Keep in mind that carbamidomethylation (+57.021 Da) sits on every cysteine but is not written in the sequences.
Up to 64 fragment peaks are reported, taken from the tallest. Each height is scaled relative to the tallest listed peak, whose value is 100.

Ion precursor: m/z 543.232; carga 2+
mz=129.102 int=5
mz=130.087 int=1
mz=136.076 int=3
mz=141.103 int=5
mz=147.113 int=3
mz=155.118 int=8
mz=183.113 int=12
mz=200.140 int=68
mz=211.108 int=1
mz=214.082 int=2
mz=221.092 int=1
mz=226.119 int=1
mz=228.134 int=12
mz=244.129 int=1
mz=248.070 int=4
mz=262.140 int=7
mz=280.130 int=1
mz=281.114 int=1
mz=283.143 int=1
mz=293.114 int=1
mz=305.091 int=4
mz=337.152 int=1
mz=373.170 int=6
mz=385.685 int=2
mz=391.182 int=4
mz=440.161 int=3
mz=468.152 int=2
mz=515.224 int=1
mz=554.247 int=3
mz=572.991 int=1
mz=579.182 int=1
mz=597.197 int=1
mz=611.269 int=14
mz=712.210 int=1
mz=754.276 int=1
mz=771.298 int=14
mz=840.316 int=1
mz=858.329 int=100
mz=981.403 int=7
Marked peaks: y1 +K at 147.113; y2 +D at 262.140; y3 +E at 391.182; y4 +Y at 554.247; y5 +G at 611.269; y6 +C at 771.298; y7 +S at 858.329; b2 +NI at 228.134; y1-H2O at 129.102; y1-NH3 at 130.087; y2-H2O at 244.129; y3-H2O at 373.170; y6-NH3 at 754.276; y7-H2O at 840.316; b2-NH3 at 211.108; a2 at 200.140; internal-GY at 221.092; internal-SC at 248.070; internal-YE at 293.114; internal-SCG at 305.091; internal-SCGY at 468.152; imm(Y) at 136.076
Suggested sequence: NISCGYEDK - 99%
Mods: only the fixed ones | Formula: C44H68N12O18S | Theoretical neutral mass: 1084.4495 Da | Explained intensity: 83% | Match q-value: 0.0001 | Source protein: Spermidine synthase (PF3D7_1129000, Q8II73) | Protein positions: 162-170 | Protein's organism: Plasmodium falciparum | Precursor neutral mass: 1084.449 Da | Order not fixed by the main ion series: N1-I2

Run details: Organism: Plasmodium falciparum 3D7. Sample conditions: strain: 3D7; material: schizont-stage parasites (saponin-lysed infected erythrocytes); treatment: vehicle (DMSO); time: 11 hours labelling, 34 to 45 hours post-invasion; medium: RPMI 1640 with Albumax II; extract: YnMyr-labelled proteins, neutravidin enriched. Digested with trypsin. Spectra were acquired on Q Exactive.